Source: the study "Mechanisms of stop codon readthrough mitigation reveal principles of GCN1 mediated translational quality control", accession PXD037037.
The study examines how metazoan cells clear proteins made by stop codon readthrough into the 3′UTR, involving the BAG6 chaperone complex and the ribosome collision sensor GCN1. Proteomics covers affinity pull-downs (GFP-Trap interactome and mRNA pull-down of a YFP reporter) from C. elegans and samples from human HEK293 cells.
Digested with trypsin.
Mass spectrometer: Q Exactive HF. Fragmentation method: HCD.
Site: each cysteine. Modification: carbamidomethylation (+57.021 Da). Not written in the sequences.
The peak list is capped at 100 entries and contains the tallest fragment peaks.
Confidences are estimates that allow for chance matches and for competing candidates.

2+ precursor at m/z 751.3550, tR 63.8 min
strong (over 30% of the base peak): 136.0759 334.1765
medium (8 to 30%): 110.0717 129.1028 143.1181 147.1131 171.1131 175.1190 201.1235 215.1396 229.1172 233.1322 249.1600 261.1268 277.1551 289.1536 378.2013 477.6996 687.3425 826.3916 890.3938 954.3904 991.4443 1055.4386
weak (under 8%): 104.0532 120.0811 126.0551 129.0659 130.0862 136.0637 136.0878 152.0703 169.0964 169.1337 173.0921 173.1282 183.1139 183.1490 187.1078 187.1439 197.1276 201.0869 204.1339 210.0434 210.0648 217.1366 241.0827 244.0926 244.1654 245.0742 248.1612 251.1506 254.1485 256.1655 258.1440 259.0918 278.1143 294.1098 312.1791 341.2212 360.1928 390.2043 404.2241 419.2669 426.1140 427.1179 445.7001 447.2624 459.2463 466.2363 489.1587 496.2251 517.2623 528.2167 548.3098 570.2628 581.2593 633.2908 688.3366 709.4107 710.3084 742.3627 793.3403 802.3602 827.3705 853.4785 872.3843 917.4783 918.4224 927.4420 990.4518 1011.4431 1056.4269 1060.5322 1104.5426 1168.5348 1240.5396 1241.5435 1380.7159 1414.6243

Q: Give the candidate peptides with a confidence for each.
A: AVYITPM(+15.99)EDM(+15.99)ATK [0.99]

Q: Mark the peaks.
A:
mz,ion
147.1131,y1
248.1612,y2
466.2363,y4
581.2593,y5
710.3084,y6
954.3904,y8
477.6996,y8 2+
1055.4386,y9
528.2167,y9 2+
1168.5348,y10
171.1131,b2
334.1765,b3
447.2624,b4
548.3098,b5
129.1028,y1-H2O
130.0862,y1-NH3
517.2623,y5-CH4SO
793.3403,y7-CH4SO
890.3938,y8-CH4SO
445.7001,y8-CH4SO 2+
991.4443,y9-CH4SO
496.2251,y9-CH4SO 2+
143.1181,a2
419.2669,a4
360.1928,internal-YIT-H2O
378.2013,internal-YIT
104.0532,immonium M
136.0759,immonium Y

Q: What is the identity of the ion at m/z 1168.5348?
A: Ion y10 is the peak at m/z 1168.5348: the last 10 residues (ITPMEDMATK), charge 1+.

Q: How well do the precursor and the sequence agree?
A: Calculation gives m/z 751.3493, hence an error of +7.6 ppm.

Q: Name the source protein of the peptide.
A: U5 small nuclear ribonucleoprotein 200 kDa helicase (snrp-200, Q9U2G0, Caenorhabditis elegans), residues 1370 to 1382.